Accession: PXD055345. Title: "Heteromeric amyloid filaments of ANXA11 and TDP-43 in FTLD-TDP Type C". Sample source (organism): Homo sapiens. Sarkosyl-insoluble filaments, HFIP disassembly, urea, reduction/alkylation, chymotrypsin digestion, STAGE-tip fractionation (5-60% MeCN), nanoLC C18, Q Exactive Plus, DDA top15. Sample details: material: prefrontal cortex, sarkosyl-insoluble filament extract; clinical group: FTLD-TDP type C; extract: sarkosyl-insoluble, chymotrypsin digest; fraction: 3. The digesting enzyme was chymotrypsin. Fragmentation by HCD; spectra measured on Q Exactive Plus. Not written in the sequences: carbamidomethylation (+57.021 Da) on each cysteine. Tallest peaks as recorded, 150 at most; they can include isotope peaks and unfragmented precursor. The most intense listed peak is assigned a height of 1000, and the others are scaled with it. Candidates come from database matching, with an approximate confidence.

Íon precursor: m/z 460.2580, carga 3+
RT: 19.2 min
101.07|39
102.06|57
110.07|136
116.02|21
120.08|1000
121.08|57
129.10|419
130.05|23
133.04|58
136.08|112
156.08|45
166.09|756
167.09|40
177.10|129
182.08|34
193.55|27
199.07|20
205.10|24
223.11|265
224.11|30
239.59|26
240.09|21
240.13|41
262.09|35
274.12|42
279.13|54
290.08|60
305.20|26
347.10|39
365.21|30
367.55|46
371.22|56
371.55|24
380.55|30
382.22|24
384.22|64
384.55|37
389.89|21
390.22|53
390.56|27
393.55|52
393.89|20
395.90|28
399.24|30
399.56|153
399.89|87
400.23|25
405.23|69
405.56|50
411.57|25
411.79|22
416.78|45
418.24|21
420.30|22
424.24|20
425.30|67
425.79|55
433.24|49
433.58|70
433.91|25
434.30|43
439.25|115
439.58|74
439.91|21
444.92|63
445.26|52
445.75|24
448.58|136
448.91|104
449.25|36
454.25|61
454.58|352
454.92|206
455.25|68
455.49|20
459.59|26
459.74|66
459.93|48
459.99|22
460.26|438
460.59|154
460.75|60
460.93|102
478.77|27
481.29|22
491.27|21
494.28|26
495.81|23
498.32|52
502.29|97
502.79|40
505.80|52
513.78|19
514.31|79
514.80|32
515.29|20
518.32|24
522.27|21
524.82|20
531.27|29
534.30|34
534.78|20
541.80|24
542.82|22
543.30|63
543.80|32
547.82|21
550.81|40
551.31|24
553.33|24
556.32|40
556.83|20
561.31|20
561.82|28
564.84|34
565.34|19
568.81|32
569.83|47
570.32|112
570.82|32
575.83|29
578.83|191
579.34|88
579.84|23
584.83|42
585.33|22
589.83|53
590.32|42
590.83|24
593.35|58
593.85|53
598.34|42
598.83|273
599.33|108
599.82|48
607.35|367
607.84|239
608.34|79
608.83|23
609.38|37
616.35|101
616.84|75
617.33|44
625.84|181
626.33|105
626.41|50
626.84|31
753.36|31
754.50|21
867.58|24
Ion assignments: imm. F at 120.08 | y1 at 166.09 | precursor+++ at 460.26 | b10++ at 607.35 | precursor-NH3+++ at 454.58 | b10-NH3++ at 598.83 | y2 at 223.11 | b10++ isotope at 607.84 | precursor-NH3+++ isotope at 454.92 | b9++ at 578.83 | y10++ at 625.84 | precursor+++ isotope at 460.59 | b9-NH3++ at 570.32 | b10-NH3++ isotope at 599.33 | precursor+++ 2nd isotope at 460.93 | b9++ isotope at 579.34 | b8++ at 514.31 | b10++ 2nd isotope at 608.34 | y10-H2O++ at 616.84 | precursor-NH3+++ 2nd isotope at 455.25 | b7-H2O++ at 425.30 | precursor-H2O+++ at 454.25 | internal CE at 290.08 | imm. C(cam) at 133.04 | imm. E at 102.06 | imm. F isotope at 121.08 | b7-NH3++ at 425.79 | b4 at 498.32 | b8-NH3++ at 505.80 | b5 at 626.41 | b9-H2O++ at 569.83 | y10-NH3++ at 617.33 | b7++ at 434.30 | internal IC at 274.12 | b10-H2O++ at 598.34 | y1 isotope at 167.09 | internal CEG at 347.10 | b5-NH3 at 609.38 | internal CE-CO at 262.09 | y9++ at 568.81 | y6 at 753.36 | b3 at 399.24 | y2 isotope at 224.11 | b5-NH3++ at 305.20 | y2-H2O at 205.10 | b7 at 867.58 | b3-NH3 at 382.22 | b9++ 2nd isotope at 579.84 | b4-NH3 at 481.29 | b6 at 754.50
First choice: KNRVKKICEGF
Reliability: 99%
Elemental formula: C60H103N19O16S
Mass error: -2.1 ppm
Source protein: V-type proton ATPase 116 kDa subunit a 1 (ATP6V0A1, Q93050)
Location: 230-240
Organism: Homo sapiens
Residues the ladder does not order: none